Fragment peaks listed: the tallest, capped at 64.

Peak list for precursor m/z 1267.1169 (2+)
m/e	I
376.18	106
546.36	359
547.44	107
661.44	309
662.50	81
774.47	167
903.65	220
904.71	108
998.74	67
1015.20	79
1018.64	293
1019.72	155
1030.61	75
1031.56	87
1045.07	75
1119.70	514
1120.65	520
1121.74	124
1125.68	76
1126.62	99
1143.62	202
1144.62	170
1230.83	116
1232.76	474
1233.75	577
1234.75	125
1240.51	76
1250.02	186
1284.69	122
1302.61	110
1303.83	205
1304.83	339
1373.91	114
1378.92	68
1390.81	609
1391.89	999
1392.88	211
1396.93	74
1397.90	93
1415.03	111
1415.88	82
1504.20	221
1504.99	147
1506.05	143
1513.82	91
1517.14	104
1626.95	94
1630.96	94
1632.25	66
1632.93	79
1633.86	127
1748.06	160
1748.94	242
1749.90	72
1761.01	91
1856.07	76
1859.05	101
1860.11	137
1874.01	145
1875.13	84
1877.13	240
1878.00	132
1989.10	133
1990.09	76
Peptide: TDLQSIQDEISALTDEIDGISNR
Reliability: 99%
Mods: none
Chemical formula: C104H173N29O44
Theoretical neutral mass: 2532.2191 Da
Bond coverage: 14 of 22
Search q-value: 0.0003
Source protein: Flagellin (hag, P02968)
Location: 107-129
Species: Bacillus subtilis
Measured neutral mass: 2532.219 Da
Cleavage: one end was not made by the enzyme
Residues whose order the peaks leave open: T1-S5, I6-Q7, G19-I20, S21-R23
Explained peaks: 376.18 -> y3 | 546.36 -> y5 | 547.44 -> y5 13C | 661.44 -> y6 | 662.50 -> y6 13C | 774.47 -> y7 | 903.65 -> y8 | 904.71 -> y8 13C | 1018.64 -> y9 | 1019.72 -> y9 13C | 1030.61 -> b9 | 1119.70 -> y10 | 1125.68 -> b10-H2O | 1126.62 -> b10-NH3 | 1143.62 -> b10 | 1144.62 -> b10 13C | 1230.83 -> b11 | 1232.76 -> y11 | 1284.69 -> b12-NH3 | 1303.83 -> y12 | 1390.81 -> y13 | 1396.93 -> b13-H2O | 1397.90 -> b13-NH3 | 1415.03 -> b13 | 1415.88 -> b13 13C | 1630.96 -> b15 | 1632.93 -> y15 | 1748.06 -> y16 | 1856.07 -> b17-NH3 | 1859.05 -> y17-NH3 | 1860.11 -> y17-NH3 13C | 1989.10 -> y18 | 1990.09 -> y18 13C

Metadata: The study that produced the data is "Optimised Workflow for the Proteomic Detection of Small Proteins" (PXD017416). Sample source (organism): Bacillus subtilis subsp. subtilis str. 168. Sample conditions: strain: 168 trp+; material: cells (intracellular proteins); extract: Arg-C digest; method: LTQ Orbitrap Elite, CID. MS2 fragmentation method: CID. Low-resolution MS/MS; allow 0.5 m/z on fragment masses.